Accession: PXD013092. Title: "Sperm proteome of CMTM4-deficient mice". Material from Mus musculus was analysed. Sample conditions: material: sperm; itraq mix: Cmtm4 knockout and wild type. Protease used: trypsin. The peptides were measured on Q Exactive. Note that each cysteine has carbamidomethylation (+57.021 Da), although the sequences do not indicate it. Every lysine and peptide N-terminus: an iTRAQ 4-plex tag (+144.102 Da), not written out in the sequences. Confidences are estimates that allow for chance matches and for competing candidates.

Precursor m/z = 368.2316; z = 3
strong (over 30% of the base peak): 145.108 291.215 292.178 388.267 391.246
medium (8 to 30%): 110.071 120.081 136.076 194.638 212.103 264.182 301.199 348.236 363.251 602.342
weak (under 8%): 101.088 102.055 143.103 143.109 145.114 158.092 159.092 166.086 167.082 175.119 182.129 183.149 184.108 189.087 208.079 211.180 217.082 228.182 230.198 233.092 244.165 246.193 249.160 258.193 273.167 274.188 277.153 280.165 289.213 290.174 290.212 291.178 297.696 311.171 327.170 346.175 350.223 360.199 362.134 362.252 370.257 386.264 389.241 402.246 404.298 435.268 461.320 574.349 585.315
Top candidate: FVPNLPK - 0.95
Modified residues: only the fixed ones; Theoretical neutral mass: 1101.6790 Da; Error: -5.5 ppm; Matched intensity: 71%; Backbone bonds with an ion: 5 of 6; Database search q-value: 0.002; Measured neutral mass: 1101.673 Da; Order not fixed by the main ion series: P3-N4
Annotated peaks: 120.08 = immonium F, 145.11 = intact tag, 184.11 = PN-CO internal, 194.64 = y2++, 212.10 = PN internal, 264.18 = a1, 274.19 = y1-NH3, 291.22 = y1, 292.18 = b1, 311.17 = VPN internal, 363.25 = a2, 370.26 = y2-H2O, 388.27 = y2, 391.25 = b2, 574.35 = a4, 585.32 = b4-NH3, 602.34 = b4